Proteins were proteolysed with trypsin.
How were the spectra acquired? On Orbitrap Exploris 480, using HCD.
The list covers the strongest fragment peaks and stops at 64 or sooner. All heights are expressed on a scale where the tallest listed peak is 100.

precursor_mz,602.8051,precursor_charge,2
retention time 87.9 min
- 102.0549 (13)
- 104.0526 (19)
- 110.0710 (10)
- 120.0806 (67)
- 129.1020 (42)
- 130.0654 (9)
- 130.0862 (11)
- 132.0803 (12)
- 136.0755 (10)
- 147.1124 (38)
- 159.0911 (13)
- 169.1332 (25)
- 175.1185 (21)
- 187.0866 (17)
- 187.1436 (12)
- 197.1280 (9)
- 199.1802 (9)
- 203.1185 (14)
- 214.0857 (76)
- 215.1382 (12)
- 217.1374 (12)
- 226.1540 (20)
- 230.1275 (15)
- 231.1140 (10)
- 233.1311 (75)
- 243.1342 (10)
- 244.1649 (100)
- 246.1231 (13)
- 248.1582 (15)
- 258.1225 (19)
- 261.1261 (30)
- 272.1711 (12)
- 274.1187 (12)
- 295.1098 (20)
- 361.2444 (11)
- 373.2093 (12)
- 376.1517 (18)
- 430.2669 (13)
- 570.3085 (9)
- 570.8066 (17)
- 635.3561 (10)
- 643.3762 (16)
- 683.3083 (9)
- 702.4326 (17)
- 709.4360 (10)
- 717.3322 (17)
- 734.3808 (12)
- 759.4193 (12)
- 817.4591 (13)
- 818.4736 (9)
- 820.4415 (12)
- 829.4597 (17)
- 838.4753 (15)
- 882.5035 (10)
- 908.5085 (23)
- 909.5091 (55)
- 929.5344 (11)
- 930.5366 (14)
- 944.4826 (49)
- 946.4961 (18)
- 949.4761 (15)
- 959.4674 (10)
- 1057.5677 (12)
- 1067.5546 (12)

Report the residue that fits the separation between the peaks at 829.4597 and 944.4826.
The distance between the peaks is 115.0229, which fits the residue mass of aspartate (D), 115.0269.

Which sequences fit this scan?
M(+15.99)LDWNVSVPK
Estimated probability: 99%
Could also be: none

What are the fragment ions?
244.1649 → y2
233.1311 → a2
944.4826 → y8
129.1020 → y1-H2O
147.1124 → y1
261.1261 → b2
226.1540 → y2-H2O
104.0526 → imm M
376.1517 → b3
570.8066 → precursor-CH4SO(2+)
829.4597 → y7
643.3762 → y6
430.2669 → y4
159.0911 → imm W
1057.5677 → y9
130.0862 → y1-NH3
197.1280 → b2-CH4SO

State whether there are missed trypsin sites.
There are none.

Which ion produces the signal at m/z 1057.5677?
The peak at m/z 1057.5677 is y9: the last 9 residues (LDWNVSVPK), charge 1+.